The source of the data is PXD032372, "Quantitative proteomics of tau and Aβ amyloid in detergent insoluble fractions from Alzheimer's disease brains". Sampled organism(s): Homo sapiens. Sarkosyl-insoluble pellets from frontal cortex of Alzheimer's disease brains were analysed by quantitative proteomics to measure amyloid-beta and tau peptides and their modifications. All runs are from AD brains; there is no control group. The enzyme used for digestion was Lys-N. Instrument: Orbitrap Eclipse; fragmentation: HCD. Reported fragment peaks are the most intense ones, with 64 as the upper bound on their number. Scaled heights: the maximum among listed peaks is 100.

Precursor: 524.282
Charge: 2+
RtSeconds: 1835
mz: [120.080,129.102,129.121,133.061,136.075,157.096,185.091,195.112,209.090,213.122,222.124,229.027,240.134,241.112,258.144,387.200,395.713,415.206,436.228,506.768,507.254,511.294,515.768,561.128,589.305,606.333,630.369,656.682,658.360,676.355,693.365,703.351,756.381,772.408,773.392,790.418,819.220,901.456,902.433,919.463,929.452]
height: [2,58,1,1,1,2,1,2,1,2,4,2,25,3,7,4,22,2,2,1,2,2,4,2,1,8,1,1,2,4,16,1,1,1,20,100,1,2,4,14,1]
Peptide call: KEPSGLRFN (confidence 0.99)
Mods: none
Chemical formula: C46H74N14O14
Explained intensity: 72%
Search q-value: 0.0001
Stretches of unproven order: G5-L6, R7-F8
Fragment assignments: y1 at 133.061, y3 at 436.228, y5 at 606.333, y6 at 693.365, y7 at 790.418, y7++ at 395.713, y8 at 919.463, b2 at 258.144, y5-NH3 at 589.305, y7-H2O at 772.408, y7-NH3 at 773.392, y7-NH3++ at 387.200, y8-H2O at 901.456, y8-NH3 at 902.433, b2-H2O at 240.134, parent-NH3++ at 515.768, internal-PS-CO at 157.096, internal-PS at 185.091, internal-PSGLR at 511.294, internal-PSGLRF at 658.360, immonium F at 120.080